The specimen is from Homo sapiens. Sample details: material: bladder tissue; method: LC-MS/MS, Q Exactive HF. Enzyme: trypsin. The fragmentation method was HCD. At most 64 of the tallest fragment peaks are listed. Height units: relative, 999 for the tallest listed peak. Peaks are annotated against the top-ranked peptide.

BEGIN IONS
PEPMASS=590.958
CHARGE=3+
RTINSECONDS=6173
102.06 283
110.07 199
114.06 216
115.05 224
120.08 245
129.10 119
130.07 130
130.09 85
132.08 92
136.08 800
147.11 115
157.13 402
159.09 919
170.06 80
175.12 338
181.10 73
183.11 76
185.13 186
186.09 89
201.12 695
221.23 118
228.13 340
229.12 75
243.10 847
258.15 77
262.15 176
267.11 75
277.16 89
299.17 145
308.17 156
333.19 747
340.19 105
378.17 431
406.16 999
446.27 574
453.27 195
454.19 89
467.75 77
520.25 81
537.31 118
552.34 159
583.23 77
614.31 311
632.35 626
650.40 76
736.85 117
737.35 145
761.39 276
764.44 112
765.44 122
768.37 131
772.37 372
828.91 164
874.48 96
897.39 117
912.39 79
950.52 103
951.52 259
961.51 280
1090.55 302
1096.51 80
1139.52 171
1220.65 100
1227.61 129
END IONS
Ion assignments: 175.12 = y1; 262.15 = y2; 333.19 = y3; 446.27 = y4; 632.35 = y5; 761.39 = y6; 874.48 = y7; 961.51 = y8; 1090.55 = y9; 1227.61 = y10; 614.31 = y10++; 736.85 = y12++; 772.37 = y13++; 828.91 = y14++; 115.05 = b1; 228.13 = b2; 299.17 = b3; 897.39 = b8; 1139.52 = b10; 308.17 = y5-NH3++; 157.13 = int(LA-CO); 183.11 = int(SL-H2O); 185.13 = int(LA); 186.09 = int(AN); 201.12 = int(SL); 267.11 = int(HE); 454.19 = int(ANMH); 102.06 = imm E; 110.07 = imm H; 159.09 = imm W; 737.35 = y12++ M+1
Proposed sequence: (+43.01)-ALANMHESLEWLASR
Est. probability: 0.99
Lower-ranked matches: none in contention
Mods: carbamylation on the N-terminus
Explained intensity: 58%
From protein: Exocyst complex component 4 (EXOC4, Q96A65)
Organism: Homo sapiens
Residues whose order the peaks leave open: N4-M5